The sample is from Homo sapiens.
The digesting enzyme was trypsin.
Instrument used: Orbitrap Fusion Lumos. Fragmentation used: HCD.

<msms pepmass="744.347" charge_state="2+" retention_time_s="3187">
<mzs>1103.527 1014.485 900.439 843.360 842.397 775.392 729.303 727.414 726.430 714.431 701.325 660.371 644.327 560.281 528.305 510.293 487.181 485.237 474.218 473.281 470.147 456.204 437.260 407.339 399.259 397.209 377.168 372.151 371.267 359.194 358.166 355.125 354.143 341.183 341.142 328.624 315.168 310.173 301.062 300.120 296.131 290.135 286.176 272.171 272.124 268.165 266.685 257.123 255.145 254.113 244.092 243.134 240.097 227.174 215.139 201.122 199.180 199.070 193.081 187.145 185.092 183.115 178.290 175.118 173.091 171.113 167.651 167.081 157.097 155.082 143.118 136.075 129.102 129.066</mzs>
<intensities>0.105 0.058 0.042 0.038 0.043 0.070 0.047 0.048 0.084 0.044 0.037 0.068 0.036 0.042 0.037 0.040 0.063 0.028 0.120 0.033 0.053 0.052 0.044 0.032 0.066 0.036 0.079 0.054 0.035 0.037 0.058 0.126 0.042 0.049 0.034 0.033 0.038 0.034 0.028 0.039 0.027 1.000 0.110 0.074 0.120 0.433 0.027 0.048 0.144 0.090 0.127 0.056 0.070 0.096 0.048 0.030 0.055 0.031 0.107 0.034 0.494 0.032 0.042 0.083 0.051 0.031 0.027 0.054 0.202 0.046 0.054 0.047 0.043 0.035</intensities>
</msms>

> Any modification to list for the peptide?
Nope.

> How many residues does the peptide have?
It contains 14 residues.

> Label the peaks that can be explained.
b2-H2O at 155.082, b2 at 173.091, y2 at 193.081, b3-H2O at 268.165, y3-H2O at 272.124, b3 at 286.176, y3 at 290.135, DPS internal at 300.120, a4 at 371.267, DQQ internal at 372.151, y4 at 377.168, b4 at 399.259, y5-H2O at 456.204, y5 at 474.218, DQQD internal at 487.181, b5-H2O at 510.293, b5 at 528.305, b9 at 1014.485

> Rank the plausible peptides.
* ATLLEDQQDPSPSS 99%

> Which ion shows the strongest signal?
What appears at m/z 290.135 is y3, namely the last 3 residues (PSS), charge 1+.

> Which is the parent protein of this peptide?
Echinoderm microtubule-associated protein-like 4 (EML4, Q9HC35), residues 968 to 981.

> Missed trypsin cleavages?
No site was missed.

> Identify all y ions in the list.
y2, y3, y4 and y5.